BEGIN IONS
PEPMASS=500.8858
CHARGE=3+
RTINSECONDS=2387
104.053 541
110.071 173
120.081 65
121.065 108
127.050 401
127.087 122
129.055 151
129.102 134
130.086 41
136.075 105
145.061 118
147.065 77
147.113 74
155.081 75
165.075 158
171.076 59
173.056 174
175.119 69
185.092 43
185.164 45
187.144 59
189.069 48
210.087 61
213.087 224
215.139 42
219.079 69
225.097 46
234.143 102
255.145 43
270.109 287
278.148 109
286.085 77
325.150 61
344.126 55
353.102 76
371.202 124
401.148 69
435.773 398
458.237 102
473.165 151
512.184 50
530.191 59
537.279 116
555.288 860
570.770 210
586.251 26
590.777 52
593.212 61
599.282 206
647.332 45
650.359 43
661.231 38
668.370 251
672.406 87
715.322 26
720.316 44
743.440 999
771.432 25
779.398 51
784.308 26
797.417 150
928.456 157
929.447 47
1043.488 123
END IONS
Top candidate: GDMGPDMELPSHSK - 99%
Modifications: none
Calculated monoisotopic mass: 1499.6385 Da
Mass error: -1.9 ppm
Protein match: Hypermethylated in cancer 2 protein (HIC2, Q96JB3)
Organism: Homo sapiens
Peak annotations:
ion	m/z
imm. M	104.053
imm. H	110.071
int GP-CO	127.087
y1-H2O	129.102
y1-NH3	130.086
a2	145.061
y1	147.113
int GP	155.081
b2	173.056
int PS	185.092
int MG	189.069
int PD	213.087
int SH	225.097
y2	234.143
int GPD	270.109
y5^2	278.148
b3-H2O	286.085
int PDM	344.126
y3	371.202
int DMGP	401.148
y4	458.237
y5-H2O	537.279
y5	555.288
y10^2	570.770
int PDMEL	586.251
y11^2	599.282
y6-H2O	650.359
y6	668.370
y7-H2O	779.398
y7	797.417
y8	928.456
y9	1043.488

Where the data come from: Species: Homo sapiens. Sample conditions: method: label-free. enzyme=trypsin. Frag. method: HCD.